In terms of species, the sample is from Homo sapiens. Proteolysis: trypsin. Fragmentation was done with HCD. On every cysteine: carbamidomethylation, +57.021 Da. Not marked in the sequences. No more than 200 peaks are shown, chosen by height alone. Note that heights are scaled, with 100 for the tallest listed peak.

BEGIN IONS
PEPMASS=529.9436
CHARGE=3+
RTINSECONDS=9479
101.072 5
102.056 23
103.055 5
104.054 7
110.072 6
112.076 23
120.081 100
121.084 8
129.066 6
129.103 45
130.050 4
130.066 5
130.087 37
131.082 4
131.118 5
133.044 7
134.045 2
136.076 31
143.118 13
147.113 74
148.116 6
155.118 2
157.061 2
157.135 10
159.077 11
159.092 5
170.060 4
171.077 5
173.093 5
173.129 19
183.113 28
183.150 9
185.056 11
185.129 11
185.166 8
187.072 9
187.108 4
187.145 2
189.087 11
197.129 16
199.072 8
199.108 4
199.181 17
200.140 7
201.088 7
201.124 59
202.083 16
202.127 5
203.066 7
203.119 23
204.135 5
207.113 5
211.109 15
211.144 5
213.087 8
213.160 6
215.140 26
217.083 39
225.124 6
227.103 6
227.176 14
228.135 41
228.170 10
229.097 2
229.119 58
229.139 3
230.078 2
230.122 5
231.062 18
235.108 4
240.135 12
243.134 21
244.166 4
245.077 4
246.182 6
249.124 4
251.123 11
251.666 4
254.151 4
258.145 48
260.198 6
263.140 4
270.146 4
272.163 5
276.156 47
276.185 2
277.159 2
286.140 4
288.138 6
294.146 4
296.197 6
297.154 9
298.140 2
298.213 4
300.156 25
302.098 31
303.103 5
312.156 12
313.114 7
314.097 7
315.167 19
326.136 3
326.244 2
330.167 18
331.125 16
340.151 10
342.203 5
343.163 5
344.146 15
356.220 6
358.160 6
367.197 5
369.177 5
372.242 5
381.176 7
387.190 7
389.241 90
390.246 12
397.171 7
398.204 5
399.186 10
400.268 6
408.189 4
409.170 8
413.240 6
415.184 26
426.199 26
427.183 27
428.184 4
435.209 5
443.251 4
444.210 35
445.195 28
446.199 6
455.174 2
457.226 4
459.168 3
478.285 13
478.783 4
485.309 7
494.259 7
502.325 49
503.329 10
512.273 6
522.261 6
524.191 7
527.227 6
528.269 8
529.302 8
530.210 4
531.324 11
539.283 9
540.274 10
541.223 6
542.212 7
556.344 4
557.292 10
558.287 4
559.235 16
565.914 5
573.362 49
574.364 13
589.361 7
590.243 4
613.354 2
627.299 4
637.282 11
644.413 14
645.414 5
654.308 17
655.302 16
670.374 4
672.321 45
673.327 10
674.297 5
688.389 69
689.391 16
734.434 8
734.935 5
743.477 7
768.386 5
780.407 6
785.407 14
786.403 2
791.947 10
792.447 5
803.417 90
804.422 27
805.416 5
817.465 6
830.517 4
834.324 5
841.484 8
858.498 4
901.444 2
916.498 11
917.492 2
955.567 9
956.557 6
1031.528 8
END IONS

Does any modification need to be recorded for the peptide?
No, none.

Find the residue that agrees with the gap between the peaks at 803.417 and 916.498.
Spacing 113.081 -> leucine or isoleucine (L/I), residue mass 113.084.

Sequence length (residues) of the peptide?
The peptide is 14 residues long.

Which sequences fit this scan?
LNSELDLDDAILEK (0.99)

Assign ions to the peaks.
{"389.241": "y3", "803.417": "y7", "147.113": "y1", "688.389": "y6", "201.124": "int LD-CO", "229.119": "int LD", "502.325": "y4", "573.362": "y5", "258.145": "y2-H2O", "276.156": "y2", "129.103": "y1-H2O", "672.321": "b6", "228.135": "b2", "217.083": "int SE", "130.087": "y1-NH3", "444.210": "b4", "302.098": "int DDA", "445.195": "int SELD", "804.422": "y7 13C", "427.183": "b4-NH3", "426.199": "b4-H2O", "415.184": "int LDDA", "215.140": "int EL-CO", "300.156": "int DAI", "102.056": "Imm-E", "243.134": "int EL", "315.167": "b3", "231.062": "int DD", "330.167": "int SEL", "199.181": "int IL-CO", "654.308": "b6-H2O", "202.083": "int NS", "331.125": "int NSE", "689.391": "y6 13C", "344.146": "int DLD", "211.109": "b2-NH3", "785.407": "b7", "227.176": "int IL", "574.364": "y5 13C", "312.156": "int SEL-H2O", "390.246": "y3 13C", "185.129": "int AI", "916.498": "y8", "189.087": "int SE-CO", "159.077": "int DA-CO", "557.292": "b5", "340.151": "int ELD-H2O", "673.327": "b6 13C", "503.329": "y4 13C", "157.135": "int AI-CO", "539.283": "b5-H2O", "187.072": "int DA", "297.154": "b3-H2O", "199.072": "int SE-H2O", "1031.528": "y9", "529.302": "a5", "200.140": "a2", "313.114": "int NSE-H2O", "203.066": "int DD-CO", "413.240": "int DAIL", "225.124": "int EL-H2O", "358.160": "int ELD", "148.116": "y1 13C", "446.199": "int SELD 13C", "356.220": "int ILE", "342.203": "int LDL", "202.127": "int LD-CO 13C", "303.103": "int DDA 13C", "768.386": "b7-NH3", "230.122": "int LD 13C", "428.184": "b4-NH3 13C", "670.374": "y6-H2O", "251.666": "y4 2+", "298.213": "int AIL", "786.403": "b7 13C", "277.159": "y2 13C", "298.140": "b3-NH3"}

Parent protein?
Required for meiotic nuclear division protein 1 homolog (RMND1, Q9NWS8), residues 289 to 302.

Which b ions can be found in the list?
b2, b3, b4, b5, b6 and b7.